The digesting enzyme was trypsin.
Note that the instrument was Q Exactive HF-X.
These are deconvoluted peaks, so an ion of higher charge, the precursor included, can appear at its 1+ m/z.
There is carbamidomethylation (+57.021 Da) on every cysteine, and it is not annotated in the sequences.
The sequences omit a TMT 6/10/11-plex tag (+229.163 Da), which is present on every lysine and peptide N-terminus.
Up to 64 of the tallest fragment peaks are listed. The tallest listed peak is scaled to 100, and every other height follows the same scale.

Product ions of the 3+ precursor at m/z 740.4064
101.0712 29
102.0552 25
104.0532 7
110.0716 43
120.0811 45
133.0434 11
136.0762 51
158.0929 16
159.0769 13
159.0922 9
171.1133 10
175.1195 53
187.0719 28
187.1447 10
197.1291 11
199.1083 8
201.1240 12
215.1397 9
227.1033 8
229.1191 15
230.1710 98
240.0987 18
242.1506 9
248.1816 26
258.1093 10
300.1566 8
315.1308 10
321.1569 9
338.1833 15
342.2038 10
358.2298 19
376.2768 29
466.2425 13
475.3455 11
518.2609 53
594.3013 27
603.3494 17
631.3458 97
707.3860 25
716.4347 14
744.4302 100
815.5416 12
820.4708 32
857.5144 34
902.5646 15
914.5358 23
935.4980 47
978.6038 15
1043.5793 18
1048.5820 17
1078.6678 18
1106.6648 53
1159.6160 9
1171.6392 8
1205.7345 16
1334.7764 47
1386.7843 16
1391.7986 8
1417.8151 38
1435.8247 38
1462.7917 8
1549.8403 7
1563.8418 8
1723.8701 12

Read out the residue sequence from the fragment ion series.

The neutral mass of the precursor (m/z 740.4064, 3+) is 2218.197 Da.

Take water plus a proton (19.018) as the start and read the y series from the C-terminus:
y1 175.1195: +156.1017 = R
y2 338.1833: +163.0638 = Y
y3 466.2425: +128.0592 = Q
y4 594.3013: +128.0588 = Q
y5 707.3860: +113.0847 = L/I
y6 820.4708: +113.0848 = L/I
y7 935.4980: +115.0272 = D
y8 1048.5820: +113.0840 = L/I
Final y -> MH+: 1170.62 = a gap, left open

b series, reading in from the N-terminus, initial value a proton (1.007):
b1 358.2298: +357.2225 = Q with the terminal +229.16
b2 518.2609: +160.0311 = C(+57.02)
b3 631.3458: +113.0849 = L/I
b4 744.4302: +113.0844 = L/I
b5 857.5144: +113.0842 = L/I
b6 914.5358: +57.0214 = G
b7 1043.5793: +129.0435 = E
b8 1171.6392: +128.0599 = Q

The peptide in the match is QCLILGEQIDLLQQYR, at 2218.198 Da by calculation. Note that the steps do not separate L from I.

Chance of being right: 99%
Ion assignments: immonium Q (101.07); immonium E (102.06); immonium C(cam) (133.04); immonium Y (136.08); y1-NH3 (158.09); internal-GE-CO (159.08); internal-LG (171.11); y1 (175.12); internal-GE (187.07); internal-ID-CO (201.12); internal-ID (229.12); cleaved tag (230.17); internal-EQ-H2O (240.10); internal-QI (242.15); internal-EQ (258.11); internal-LGE (300.16); internal-GEQ (315.13); y2-NH3 (321.16); y2 (338.18); internal-IDL (342.20); b1 (358.23); y3 (466.24); b2 (518.26); y4 (594.30); a3 (603.35); b3 (631.35); y5 (707.39); a4 (716.43); b4 (744.43); y6 (820.47); b5 (857.51); b6 (914.54); y7 (935.50); b7 (1043.58); y8 (1048.58); y9-NH3 (1159.62); b8 (1171.64)